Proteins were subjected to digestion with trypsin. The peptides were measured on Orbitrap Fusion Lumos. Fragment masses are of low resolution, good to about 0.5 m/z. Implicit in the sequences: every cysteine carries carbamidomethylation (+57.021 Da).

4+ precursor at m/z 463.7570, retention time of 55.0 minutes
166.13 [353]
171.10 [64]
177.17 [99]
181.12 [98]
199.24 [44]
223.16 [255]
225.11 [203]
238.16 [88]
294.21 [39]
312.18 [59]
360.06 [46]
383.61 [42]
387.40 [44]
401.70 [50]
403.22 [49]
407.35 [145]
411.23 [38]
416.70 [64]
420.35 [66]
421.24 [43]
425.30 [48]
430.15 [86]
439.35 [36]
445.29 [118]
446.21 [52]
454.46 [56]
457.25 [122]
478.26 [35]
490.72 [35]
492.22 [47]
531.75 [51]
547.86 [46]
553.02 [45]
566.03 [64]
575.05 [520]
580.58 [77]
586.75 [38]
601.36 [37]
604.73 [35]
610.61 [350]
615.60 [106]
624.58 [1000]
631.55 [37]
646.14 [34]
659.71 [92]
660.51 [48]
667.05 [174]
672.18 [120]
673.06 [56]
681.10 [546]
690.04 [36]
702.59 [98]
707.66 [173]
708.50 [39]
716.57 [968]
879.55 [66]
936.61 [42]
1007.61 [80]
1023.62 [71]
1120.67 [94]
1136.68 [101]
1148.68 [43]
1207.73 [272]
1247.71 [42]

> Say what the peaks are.
m/z 166.13: y1+
m/z 223.16: y2+
m/z 492.22: y5+
m/z 225.11: b2+
m/z 312.18: b3+
m/z 425.30: b4+
m/z 1148.68: b10+
m/z 575.05: b10++
m/z 1247.71: b11+
m/z 624.58: b11++
m/z 681.10: b12++
m/z 716.57: b13++
m/z 403.22: y4-H2O+
m/z 407.35: b4-H2O+
m/z 615.60: b11-H2O++
m/z 672.18: b12-H2O++
m/z 707.66: b13-H2O++

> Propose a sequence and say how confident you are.
SHSLKPRDLNVLAPTGF (prob. 0.99)